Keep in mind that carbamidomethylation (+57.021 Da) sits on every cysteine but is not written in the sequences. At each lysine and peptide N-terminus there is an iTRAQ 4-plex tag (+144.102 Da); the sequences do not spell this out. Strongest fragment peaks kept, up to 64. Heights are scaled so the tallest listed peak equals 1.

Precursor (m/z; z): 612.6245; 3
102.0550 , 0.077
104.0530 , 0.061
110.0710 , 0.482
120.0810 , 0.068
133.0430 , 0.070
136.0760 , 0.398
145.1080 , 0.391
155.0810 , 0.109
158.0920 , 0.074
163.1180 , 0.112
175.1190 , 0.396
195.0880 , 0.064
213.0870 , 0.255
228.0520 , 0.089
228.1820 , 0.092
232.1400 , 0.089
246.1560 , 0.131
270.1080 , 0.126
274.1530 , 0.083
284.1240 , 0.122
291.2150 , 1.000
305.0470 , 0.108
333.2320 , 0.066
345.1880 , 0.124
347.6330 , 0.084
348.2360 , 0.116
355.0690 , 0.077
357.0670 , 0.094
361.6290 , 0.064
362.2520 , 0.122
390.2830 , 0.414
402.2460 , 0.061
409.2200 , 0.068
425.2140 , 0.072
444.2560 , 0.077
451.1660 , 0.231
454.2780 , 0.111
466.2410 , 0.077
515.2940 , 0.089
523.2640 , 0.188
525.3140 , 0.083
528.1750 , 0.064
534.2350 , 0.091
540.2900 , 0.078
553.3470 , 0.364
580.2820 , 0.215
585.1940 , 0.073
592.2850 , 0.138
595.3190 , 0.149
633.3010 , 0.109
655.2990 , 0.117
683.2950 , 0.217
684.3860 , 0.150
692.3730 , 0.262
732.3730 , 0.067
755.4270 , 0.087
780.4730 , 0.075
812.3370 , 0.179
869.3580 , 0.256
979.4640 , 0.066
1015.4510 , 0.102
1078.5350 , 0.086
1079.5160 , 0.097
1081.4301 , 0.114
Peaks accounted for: 291.2150 -> y1, 390.2830 -> y2, 553.3470 -> y3, 684.3860 -> y4, 755.4270 -> y5, 246.1560 -> b1, 409.2200 -> b2, 466.2410 -> b3, 523.2640 -> b4, 683.2950 -> b5, 812.3370 -> b6, 869.3580 -> b7, 1081.4301 -> b9, 655.2990 -> a5, 270.1080 -> GPD internal, 284.1240 -> EGP internal, 102.0550 -> imm(E), 104.0530 -> imm(M), 133.0430 -> imm(C(cam)), 136.0760 -> imm(Y), 145.1080 -> intact tag
Candidates, best first:
- TYGGCEGPDAMYVK - firm
Calculated monoisotopic mass: 1834.8473 Da | Error: +2.4 ppm | Intensity explained: 47% | Neutral mass: 1834.852 Da | Order not shown by the fragments: P8-D9

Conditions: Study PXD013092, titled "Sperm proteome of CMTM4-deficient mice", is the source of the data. The analysed material came from Mus musculus. Recorded for this sample: material: sperm; itraq mix: Cmtm4 knockout and wild type. Protein cleavage by trypsin. The data come from Q Exactive.